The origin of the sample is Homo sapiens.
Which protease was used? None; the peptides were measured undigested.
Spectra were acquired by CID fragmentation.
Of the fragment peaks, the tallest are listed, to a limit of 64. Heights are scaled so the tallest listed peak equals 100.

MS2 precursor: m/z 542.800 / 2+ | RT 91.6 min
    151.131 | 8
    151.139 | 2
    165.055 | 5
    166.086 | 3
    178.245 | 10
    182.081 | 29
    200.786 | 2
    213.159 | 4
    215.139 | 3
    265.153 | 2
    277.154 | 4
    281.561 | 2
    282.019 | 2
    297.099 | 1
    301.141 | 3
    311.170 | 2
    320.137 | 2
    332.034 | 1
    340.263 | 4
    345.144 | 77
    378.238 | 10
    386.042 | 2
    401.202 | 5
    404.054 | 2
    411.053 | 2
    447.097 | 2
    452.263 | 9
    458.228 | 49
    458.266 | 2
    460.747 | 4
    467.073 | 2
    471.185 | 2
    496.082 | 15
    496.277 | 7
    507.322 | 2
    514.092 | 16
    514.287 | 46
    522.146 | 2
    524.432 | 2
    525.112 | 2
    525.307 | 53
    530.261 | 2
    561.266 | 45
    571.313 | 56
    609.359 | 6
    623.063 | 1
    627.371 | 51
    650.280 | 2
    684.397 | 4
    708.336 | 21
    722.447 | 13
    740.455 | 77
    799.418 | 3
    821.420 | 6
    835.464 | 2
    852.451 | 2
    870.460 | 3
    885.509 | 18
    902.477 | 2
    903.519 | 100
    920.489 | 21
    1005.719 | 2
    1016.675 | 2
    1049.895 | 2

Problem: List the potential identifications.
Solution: TLADILLYY (prob. 99%)

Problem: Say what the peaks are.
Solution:
| m/z | ion |
|---|---|
| 903.519 | b8 |
| 345.144 | y2 |
| 740.455 | b7 |
| 571.313 | y4 |
| 627.371 | b6 |
| 458.228 | y3 |
| 514.287 | b5 |
| 182.081 | y1 |
| 885.509 | b8-H2O |
| 722.447 | b7-H2O |
| 496.277 | b5-H2O |
| 609.359 | b6-H2O |
| 401.202 | b4 |
| 277.154 | LY internal |
| 684.397 | y5 |
| 870.460 | y7 |
| 799.418 | y6 |
| 215.139 | b2 |
| 852.451 | y7-H2O |